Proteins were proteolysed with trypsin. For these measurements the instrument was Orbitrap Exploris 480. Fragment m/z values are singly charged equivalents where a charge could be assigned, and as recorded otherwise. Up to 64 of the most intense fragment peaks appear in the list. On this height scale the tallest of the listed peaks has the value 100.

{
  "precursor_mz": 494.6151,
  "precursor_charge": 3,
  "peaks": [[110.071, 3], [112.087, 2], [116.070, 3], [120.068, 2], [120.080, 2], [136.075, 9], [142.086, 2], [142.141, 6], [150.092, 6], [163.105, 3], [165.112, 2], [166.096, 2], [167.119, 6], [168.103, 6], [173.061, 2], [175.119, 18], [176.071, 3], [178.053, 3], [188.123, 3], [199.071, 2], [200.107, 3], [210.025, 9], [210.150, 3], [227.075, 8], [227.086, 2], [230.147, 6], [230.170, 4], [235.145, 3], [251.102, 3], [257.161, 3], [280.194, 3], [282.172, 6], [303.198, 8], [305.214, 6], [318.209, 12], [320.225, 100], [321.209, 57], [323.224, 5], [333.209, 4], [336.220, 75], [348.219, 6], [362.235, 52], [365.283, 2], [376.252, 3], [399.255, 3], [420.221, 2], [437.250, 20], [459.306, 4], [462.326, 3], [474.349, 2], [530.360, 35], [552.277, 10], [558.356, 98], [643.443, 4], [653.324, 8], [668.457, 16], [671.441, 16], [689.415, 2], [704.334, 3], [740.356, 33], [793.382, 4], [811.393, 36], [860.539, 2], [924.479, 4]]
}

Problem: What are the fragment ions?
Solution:
175.119,y1
437.250,y3
552.277,y4
653.324,y5
740.356,y6
811.393,y7
924.479,y8
362.235,b1
558.356,b3
671.441,b4
257.161,y2-NH3
420.221,y3-NH3
793.382,y7-H2O
530.360,a3
643.443,a4
112.087,imm R-NH3
136.075,imm Y
305.214,tag ion

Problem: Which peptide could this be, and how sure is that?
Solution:
* [TMTpro]-GPVIASTDYVR (near certain)

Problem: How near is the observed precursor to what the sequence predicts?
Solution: That is an error of +1.6 ppm, since the calculated m/z is 494.6143.

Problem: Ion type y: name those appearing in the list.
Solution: y1, y3, y4, y5, y6, y7 and y8.

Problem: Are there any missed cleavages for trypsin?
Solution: Zero.